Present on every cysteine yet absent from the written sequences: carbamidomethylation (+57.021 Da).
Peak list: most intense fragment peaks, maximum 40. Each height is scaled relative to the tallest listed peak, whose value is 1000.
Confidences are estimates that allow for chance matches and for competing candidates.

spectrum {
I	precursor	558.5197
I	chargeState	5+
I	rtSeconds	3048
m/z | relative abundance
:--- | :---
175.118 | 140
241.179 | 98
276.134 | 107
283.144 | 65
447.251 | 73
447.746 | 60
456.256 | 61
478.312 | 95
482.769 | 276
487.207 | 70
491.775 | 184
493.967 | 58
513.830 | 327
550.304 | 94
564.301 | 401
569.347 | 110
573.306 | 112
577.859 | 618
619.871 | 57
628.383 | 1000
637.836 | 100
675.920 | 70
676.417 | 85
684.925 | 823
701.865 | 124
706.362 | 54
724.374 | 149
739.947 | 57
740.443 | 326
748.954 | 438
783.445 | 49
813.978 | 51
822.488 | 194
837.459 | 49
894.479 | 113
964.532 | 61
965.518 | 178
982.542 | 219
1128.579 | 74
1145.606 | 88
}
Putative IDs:
1) QAGLRQSLGAYFQLTQAVRLGNLKR (very likely)
Molecular formula: C123H206N40O34
Precursor mass error: +0.0 ppm
Explained intensity: 93%
Species: Drosophila melanogaster
Labelled peaks:
y1: 175.12
internal FQ: 276.13
b9-H2O^2: 447.25
b9-NH3^2: 447.75
b9^2: 456.26
y8^2: 478.31
b10-H2O^2: 482.77
b10^2: 491.78
y9^2: 513.83
b11-H2O^2: 564.30
y10-NH3^2: 569.35
b11^2: 573.31
y10^2: 577.86
y11-NH3^2: 619.87
y11^2: 628.38
b12-H2O^2: 637.84
y12-H2O^2: 675.92
y12-NH3^2: 676.42
y12^2: 684.93
b13-H2O^2: 701.87
b7-NH3: 724.37
y13-H2O^2: 739.95
y13-NH3^2: 740.44
y13^2: 748.95
y14-NH3^2: 813.98
y14^2: 822.49
b8-NH3: 837.46
b9-NH3: 894.48
b10-H2O: 964.53
b10-NH3: 965.52
b10: 982.54
b11-NH3: 1128.58
b11: 1145.61

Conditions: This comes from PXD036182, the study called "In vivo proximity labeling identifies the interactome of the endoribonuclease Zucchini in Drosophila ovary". Sample origin: Drosophila melanogaster. Recorded for this sample: material: ovary; extract: streptavidin-enriched biotinylated peptides. Proteins were digested with trypsin. Run on Orbitrap Eclipse, fragmented with HCD.